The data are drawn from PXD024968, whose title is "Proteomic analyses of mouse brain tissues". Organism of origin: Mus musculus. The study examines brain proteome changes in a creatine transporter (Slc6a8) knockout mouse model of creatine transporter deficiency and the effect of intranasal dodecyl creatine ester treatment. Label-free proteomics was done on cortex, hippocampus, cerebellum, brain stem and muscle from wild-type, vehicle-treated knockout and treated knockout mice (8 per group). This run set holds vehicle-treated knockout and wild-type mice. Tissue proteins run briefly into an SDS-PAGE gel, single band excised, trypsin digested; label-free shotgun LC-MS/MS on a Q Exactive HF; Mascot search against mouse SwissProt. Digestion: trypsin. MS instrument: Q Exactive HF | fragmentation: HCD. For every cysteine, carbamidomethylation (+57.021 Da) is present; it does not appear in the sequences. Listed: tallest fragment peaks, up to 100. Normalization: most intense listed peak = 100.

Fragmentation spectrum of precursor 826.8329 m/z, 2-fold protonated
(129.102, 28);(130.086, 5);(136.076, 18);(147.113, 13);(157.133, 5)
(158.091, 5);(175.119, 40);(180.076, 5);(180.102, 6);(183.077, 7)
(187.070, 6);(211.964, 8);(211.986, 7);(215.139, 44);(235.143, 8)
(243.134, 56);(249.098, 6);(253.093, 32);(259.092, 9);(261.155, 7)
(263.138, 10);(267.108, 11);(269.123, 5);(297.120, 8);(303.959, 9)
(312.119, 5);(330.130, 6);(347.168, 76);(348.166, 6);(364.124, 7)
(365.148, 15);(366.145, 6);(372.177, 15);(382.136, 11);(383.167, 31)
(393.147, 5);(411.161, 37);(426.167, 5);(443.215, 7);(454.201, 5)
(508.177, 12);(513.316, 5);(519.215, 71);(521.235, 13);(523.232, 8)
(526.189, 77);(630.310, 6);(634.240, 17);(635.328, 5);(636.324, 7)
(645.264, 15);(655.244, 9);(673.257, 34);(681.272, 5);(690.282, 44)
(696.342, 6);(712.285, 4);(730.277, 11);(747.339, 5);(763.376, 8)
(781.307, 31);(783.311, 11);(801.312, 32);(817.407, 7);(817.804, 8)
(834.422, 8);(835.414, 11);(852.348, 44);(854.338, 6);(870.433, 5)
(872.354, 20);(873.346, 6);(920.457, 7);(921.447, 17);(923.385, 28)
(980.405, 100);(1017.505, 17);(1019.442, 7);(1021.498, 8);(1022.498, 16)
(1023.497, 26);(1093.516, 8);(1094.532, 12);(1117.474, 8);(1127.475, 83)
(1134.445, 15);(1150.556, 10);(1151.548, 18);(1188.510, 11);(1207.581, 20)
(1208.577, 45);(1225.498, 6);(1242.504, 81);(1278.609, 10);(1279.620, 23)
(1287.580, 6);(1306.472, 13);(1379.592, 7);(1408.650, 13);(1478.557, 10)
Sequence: SGEHDFGAAFDGDGDR, secure, 99%
Modifications: none
Formula: C68H93N21O28
Theoretical neutral mass: 1651.6499 Da
Precursor error: +0.8 ppm
Share of listed intensity explained: 58%
Protein match: Phosphoglucomutase-1 (Pgm1, Q9D0F9)
Location: 278-293
Assigned peaks:
158.091,y1-NH3
175.119,y1
187.070,internal-GE
249.098,internal-EH-H2O
253.093,internal-HD
267.108,internal-EH
347.168,y3
364.124,internal-EHD-H2O
382.136,internal-EHD
383.167,a4
393.147,b4-H2O
411.161,b4
508.177,b5-H2O
519.215,y5
526.189,b5
634.240,y6
645.264,a6
655.244,b6-H2O
673.257,b6
681.272,y13-H2O++
690.282,y13++
730.277,b7
781.307,y7
783.311,y15++
801.312,b8
852.348,y8
854.338,b9-H2O
872.354,b9
923.385,y9
980.405,y10
1127.475,y11
1134.445,b11
1242.504,y12
1478.557,b15